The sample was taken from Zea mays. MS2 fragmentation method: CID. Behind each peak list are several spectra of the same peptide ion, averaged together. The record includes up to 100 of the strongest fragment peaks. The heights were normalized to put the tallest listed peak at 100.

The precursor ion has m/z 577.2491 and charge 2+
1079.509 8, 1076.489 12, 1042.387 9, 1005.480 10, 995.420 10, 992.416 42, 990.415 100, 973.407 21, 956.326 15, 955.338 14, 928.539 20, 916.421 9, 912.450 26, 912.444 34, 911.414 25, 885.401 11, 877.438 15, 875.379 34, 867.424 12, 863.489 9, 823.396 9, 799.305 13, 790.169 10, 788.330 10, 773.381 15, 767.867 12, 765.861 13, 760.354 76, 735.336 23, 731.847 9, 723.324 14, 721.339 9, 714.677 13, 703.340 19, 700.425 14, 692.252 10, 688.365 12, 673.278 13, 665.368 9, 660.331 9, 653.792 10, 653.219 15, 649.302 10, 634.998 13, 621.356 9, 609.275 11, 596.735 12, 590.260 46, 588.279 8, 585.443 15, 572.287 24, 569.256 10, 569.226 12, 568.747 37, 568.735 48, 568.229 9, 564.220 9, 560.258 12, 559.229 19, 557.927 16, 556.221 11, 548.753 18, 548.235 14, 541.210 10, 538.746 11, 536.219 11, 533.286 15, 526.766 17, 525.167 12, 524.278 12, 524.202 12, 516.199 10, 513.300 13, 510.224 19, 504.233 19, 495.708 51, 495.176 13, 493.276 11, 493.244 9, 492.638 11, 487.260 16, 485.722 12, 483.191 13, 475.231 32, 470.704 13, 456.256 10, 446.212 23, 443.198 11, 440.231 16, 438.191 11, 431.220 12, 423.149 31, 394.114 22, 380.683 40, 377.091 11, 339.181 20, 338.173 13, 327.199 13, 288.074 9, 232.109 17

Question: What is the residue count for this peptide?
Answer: Number of residues: 9.

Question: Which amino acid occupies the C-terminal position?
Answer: Residue: arginine (R).

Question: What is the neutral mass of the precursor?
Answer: In daltons, 1152.484, from (m/z − 1.00728) × 2.

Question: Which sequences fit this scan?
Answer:
1. YN[Deamidated]DGLDHYR [99%]

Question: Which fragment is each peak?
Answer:
ion	m/z
y8	990.415
y6	760.354
y8^2	495.708
parent-17^2	568.735
y4	590.260
y6^2	380.683
y7	875.379
y3	475.231
b3	394.114
y8-17	973.407
y5	703.340
y2	338.173
y7^2	438.191
a5	536.219
b3-17	377.091
parent-18^2	568.229
b5	564.220
internal N[Deamidated]DG	288.074

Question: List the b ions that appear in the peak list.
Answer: b3 and b5.